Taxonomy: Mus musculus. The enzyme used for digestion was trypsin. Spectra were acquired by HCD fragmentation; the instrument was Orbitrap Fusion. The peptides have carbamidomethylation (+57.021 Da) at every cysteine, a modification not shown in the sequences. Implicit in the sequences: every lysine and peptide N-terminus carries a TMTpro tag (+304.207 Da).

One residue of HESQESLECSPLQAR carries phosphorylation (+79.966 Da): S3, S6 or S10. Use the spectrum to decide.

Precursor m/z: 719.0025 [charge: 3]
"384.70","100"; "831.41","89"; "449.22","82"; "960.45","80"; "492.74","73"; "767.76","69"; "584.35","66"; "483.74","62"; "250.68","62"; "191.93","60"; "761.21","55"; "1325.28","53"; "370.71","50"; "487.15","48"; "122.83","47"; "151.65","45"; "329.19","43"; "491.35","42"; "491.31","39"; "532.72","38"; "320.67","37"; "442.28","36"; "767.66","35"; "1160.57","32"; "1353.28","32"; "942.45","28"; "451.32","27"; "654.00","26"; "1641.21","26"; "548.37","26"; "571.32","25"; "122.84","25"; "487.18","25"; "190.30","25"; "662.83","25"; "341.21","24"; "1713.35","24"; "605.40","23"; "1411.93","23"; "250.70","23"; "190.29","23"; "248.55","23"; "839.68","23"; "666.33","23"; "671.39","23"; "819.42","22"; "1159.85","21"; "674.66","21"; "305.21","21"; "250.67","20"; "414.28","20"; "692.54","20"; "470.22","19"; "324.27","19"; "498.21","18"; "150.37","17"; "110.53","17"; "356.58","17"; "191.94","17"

The modification is on S3: HES(ph)QESLECSPLQAR. The fragment evidence, b5 2+ at 498.21 and y10 at 1160.57, agrees with S3 but not with S6. The signal assigned to y7 at 831.41, y8 at 960.45 and y10 at 1160.57 is compatible with S3 and not with S10.

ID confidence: 0.99
Fragment annotation: tag ion 305.21; b3-H3PO4 2+ 320.67; b4-H3PO4 2+ 384.70; a1 414.28; b1 442.28; b5-H3PO4 2+ 449.22; b6-H3PO4 2+ 492.74; b5 2+ 498.21; b6-H2O 2+ 532.72; b2 571.32; y5 584.35; y6 671.39; y7 831.41; y8-H2O 942.45; y8 960.45; y10 1160.57